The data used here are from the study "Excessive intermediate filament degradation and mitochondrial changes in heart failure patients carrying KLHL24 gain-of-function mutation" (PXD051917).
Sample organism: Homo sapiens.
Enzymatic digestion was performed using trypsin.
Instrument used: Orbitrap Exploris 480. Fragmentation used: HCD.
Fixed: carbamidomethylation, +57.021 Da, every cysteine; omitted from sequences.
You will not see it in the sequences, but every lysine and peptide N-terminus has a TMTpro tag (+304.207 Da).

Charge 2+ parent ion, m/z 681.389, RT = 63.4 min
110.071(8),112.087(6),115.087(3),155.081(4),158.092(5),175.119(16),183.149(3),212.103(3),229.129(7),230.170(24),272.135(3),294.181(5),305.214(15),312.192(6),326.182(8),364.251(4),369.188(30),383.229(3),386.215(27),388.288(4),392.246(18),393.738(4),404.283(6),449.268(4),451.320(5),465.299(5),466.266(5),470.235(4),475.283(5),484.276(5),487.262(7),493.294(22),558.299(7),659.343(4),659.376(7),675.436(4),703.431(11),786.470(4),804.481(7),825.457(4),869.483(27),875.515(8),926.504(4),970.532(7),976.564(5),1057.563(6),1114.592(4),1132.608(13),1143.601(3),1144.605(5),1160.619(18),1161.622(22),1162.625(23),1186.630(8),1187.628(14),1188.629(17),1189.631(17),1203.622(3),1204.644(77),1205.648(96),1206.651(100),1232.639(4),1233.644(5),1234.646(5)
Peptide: STPLTATPGGR
Estimated probability: 0.99
PTMs: only the fixed ones
Monoisotopic mass: 1360.7635 Da
Share of listed intensity explained: 34%
Cleavages seen: 7 of 10
Protein's organism: Homo sapiens
Observed mass: 1360.763 Da
Order not fixed by the main ion series: P3-L4, P8-G10
Matched peaks: 175.119 -> y1 | 386.215 -> y4 | 487.262 -> y5 | 558.299 -> y6 | 659.343 -> y7 | 869.483 -> y9 | 970.532 -> y10 | 392.246 -> b1 | 493.294 -> b2 | 703.431 -> b4 | 804.481 -> b5 | 875.515 -> b6 | 976.564 -> b7 | 158.092 -> y1-NH3 | 272.135 -> y3-NH3 | 369.188 -> y4-NH3 | 470.235 -> y5-NH3 | 475.283 -> b2-H2O | 786.470 -> b5-H2O | 364.251 -> a1 | 465.299 -> a2 | 675.436 -> a4 | 212.103 -> internal-PGG | 294.181 -> internal-TPL-H2O | 312.192 -> internal-TPL | 383.229 -> internal-PLTA | 484.276 -> internal-PLTAT | 112.087 -> imm R-NH3 | 305.214 -> tag ion